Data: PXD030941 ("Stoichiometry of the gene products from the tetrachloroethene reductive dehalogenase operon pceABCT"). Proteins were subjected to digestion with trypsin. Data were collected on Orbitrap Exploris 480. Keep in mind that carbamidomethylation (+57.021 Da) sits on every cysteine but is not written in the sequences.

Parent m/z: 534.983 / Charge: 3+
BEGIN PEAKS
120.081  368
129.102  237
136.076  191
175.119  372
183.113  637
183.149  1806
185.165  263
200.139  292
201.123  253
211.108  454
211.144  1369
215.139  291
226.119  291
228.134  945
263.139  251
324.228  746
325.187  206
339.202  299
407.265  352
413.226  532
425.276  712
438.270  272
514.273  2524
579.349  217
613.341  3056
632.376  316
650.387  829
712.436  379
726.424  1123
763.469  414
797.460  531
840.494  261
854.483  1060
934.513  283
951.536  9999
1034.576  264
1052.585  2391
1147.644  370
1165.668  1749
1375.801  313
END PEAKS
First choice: INPILTPGAIVTTHR
Confidence: 99%
Also possible: n/a
Modifications: none
Monoisotopic mass: 1601.9253 Da
Bonds covered: 12 of 14
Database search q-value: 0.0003
Ion assignments:
y(9)	951.536
y(5)	613.341
y(4)	514.273
y(10)	1052.585
int PI-CO	183.149
y(11)	1165.668
int PI	211.144
y(6)	726.424
y(8)	854.483
b(2)	228.134
int PIL	324.228
int PILT	425.276
int VT-H2O	183.113
y(3)	413.226
y(7)	797.460
b(2)-NH3	211.108
y(1)	175.119
y(13)	1375.801
int PGAI	339.202
a(2)	200.139
int LT	215.139
int PGA	226.119
y(9)-NH3	934.513
b(4)	438.270
y(10)-H2O	1034.576
int VT	201.123
int PILTPG	579.349
b(3)	325.187